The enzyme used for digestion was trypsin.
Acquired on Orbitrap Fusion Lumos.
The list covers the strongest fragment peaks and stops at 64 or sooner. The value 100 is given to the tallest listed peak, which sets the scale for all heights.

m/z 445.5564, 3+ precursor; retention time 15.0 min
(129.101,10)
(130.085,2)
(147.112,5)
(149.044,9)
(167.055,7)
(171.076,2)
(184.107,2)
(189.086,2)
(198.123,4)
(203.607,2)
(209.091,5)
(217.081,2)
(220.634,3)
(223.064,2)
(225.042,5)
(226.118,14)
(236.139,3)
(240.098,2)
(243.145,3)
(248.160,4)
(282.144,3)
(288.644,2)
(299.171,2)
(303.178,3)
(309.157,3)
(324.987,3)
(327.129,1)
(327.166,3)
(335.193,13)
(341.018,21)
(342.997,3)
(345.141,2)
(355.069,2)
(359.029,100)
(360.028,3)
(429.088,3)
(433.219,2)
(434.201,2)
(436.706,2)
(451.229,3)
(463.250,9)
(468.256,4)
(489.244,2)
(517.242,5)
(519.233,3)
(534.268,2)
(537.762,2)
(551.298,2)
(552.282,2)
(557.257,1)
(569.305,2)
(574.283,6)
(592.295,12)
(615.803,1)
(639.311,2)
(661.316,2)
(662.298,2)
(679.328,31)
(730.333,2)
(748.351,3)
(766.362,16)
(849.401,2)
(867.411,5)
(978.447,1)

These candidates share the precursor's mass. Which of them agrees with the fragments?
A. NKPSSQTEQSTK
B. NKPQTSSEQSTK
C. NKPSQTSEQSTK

(B)

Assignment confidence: 99%
Explained peaks:
| m/z | ion |
|---|---|
| 129.101 | y1-18 |
| 130.085 | y1-17 |
| 147.112 | y1 |
| 226.118 | b2-17 |
| 243.145 | b2 |
| 248.160 | y2 |
| 309.157 | int. PQT-18 |
| 327.129 | int. SEQ-18 |
| 327.166 | int. PQT |
| 335.193 | y3 |
| 345.141 | int. SEQ |
| 434.201 | y8^2+ |
| 436.706 | b8^2+ |
| 451.229 | b4-17 |
| 463.250 | y4 |
| 468.256 | b4 |
| 537.762 | y10-18^2+ |
| 551.298 | b5-18 |
| 552.282 | b5-17 |
| 569.305 | b5 |
| 574.283 | y5-18 |
| 592.295 | y5 |
| 639.311 | b6-17 |
| 661.316 | y6-18 |
| 662.298 | y6-17 |
| 679.328 | y6 |
| 748.351 | y7-18 |
| 766.362 | y7 |
| 849.401 | y8-18 |
| 867.411 | y8 |
| 978.447 | y9-17 |